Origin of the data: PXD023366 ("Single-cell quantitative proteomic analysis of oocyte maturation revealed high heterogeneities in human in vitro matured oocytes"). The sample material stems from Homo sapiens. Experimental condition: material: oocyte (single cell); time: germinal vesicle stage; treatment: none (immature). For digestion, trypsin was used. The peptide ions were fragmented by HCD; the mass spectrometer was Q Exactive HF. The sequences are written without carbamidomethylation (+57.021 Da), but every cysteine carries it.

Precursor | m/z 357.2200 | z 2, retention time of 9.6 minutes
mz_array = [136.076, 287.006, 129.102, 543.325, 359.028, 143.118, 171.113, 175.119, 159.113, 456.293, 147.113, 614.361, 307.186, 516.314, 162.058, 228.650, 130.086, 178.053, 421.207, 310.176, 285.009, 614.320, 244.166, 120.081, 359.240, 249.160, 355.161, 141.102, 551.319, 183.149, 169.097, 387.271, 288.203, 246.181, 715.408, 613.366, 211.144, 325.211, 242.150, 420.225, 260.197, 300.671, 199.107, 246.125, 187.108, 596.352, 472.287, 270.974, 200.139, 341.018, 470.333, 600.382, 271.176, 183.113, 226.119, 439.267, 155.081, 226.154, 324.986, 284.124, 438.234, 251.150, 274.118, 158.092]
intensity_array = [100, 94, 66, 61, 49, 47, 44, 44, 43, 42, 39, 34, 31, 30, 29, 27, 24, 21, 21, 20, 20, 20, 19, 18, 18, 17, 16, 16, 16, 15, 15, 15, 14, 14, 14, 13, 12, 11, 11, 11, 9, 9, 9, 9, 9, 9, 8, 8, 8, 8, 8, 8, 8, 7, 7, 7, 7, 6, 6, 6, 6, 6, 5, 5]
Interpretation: VASPALR (0.99)
Error: +3.2 ppm; Bond coverage: 6 of 6; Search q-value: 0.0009; Source protein: Importin subunit alpha-7 (KPNA6, O60684); Species: Homo sapiens; Order taken from the database: none
Annotation: y1 175.12, y2 288.20, y3 359.24, y4 456.29, y4^2+ 228.65, y5 543.33, y6 614.36, b2 171.11, y1-NH3 158.09, y2-NH3 271.18, y4-NH3 439.27, y6-H2O 596.35, a2 143.12